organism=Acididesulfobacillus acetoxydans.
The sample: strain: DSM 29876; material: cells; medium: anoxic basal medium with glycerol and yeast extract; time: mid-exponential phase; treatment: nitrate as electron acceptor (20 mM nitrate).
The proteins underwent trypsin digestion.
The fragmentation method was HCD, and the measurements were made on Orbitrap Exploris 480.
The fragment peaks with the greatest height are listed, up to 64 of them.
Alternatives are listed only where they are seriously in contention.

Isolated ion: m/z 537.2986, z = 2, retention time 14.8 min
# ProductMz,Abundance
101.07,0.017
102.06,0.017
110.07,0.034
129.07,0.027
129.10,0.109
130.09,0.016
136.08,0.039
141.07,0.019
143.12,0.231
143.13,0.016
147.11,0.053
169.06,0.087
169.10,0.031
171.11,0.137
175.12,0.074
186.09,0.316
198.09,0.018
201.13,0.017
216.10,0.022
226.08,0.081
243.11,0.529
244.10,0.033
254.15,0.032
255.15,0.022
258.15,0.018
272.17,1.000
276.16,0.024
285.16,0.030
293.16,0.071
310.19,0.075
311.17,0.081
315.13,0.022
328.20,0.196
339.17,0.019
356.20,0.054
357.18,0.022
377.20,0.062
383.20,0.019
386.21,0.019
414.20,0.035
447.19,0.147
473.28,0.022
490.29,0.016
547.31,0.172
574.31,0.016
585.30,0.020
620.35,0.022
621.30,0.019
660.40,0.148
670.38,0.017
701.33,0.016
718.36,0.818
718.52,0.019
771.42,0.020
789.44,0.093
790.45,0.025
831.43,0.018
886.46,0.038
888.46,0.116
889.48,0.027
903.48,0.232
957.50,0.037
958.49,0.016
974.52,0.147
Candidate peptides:
1) VANELGLTEK, almost certain
Calculated mass: 1072.5764 Da
Precursor error: +5.8 ppm
Explained intensity: 29%
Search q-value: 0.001
Neutral mass: 1072.583 Da
Termini: one end was not made by the enzyme
Order not fixed by the main ion series: none
What each peak is: 903.48 [y8], 143.12 [a2], 547.31 [y5], 660.40 [y6], 974.52 [y9], 171.11 [b2], 129.10 [y1-H2O], 789.44 [y7], 377.20 [y3], 147.11 [y1], 886.46 [y8-NH3], 957.50 [y9-NH3], 414.20 [b4], 285.16 [b3], 276.16 [y2], 357.18 [internal NEL], 315.13 [internal ANE], 771.42 [y7-H2O], 339.17 [internal NEL-H2O], 258.15 [y2-H2O], 102.06 [Imm-E], 490.29 [y4], 130.09 [y1-NH3]